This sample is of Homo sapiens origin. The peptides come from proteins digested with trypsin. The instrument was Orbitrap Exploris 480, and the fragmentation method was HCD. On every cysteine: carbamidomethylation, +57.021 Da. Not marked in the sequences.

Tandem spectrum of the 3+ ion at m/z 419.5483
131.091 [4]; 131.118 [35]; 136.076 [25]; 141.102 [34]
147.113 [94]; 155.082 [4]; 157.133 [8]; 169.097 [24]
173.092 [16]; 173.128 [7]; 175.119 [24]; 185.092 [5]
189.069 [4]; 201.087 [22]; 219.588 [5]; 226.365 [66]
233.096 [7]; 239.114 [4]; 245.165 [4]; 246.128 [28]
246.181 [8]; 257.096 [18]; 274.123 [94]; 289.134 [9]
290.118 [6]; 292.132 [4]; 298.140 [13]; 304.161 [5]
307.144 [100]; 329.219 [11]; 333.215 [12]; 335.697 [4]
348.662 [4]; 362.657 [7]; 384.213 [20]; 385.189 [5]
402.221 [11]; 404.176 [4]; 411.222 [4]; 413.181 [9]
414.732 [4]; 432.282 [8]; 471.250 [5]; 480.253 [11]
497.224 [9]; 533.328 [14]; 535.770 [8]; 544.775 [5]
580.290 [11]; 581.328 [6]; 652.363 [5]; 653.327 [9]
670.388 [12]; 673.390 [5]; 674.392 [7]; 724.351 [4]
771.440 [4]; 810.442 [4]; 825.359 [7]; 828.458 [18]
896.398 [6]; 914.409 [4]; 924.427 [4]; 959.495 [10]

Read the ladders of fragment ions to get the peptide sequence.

Precursor (3+) at m/z 419.5483: neutral mass 1255.623 Da.

y series, C-terminal residue first, counted from water plus a proton (19.018):
y1 147.113: +128.095 = K
y2 246.181: +99.068 = V
y3 333.215: +87.034 = S
y4 432.282: +99.067 = V
y5 533.328: +101.046 = T
y6 670.388: +137.060 = H
y7 771.440: +101.052 = T
y8 828.458: +57.018 = G
y9 959.495: +131.037 = M
Gap from the last y ion to MH+: 297.14 = an unassigned stretch

b series | from N-terminus | start H+ (1.007):
b2 169.097: +168.090 = perhaps A + P (order unknown)
b3 298.140: +129.043 = E
b ion 825.359: +527.219 = an unassigned stretch
b ion 924.427: +99.068 = V
Beyond the last b ion, up to the whole peptide (MH+, less water): 314.19 = perhaps K + W (order unknown)

These steps get as far as <gap 168.090>EMGTHTVSVK, leaving the gaps open.

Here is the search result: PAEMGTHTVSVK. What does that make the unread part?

- PA: calculated 168.090, observed 168.090
Total: 1255.623 Da calculated, 1255.623 Da from the precursor.

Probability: 99%
What each peak is:
ion	m/z
a2	141.102
y1	147.113
b2	169.097
y2	246.181
internal MGT	290.118
b3	298.140
y3	333.215
y6(2+)	335.697
b7(2+)	362.657
b8-H2O(2+)	404.176
b8(2+)	413.181
y8(2+)	414.732
y4	432.282
y9-H2O(2+)	471.250
y9(2+)	480.253
b10-H2O(2+)	497.224
y5	533.328
y10-H2O(2+)	535.770
y10(2+)	544.775
y11(2+)	580.290
y6	670.388
y7	771.440
y8-H2O	810.442
b8	825.359
y8	828.458
b9	924.427
y9	959.495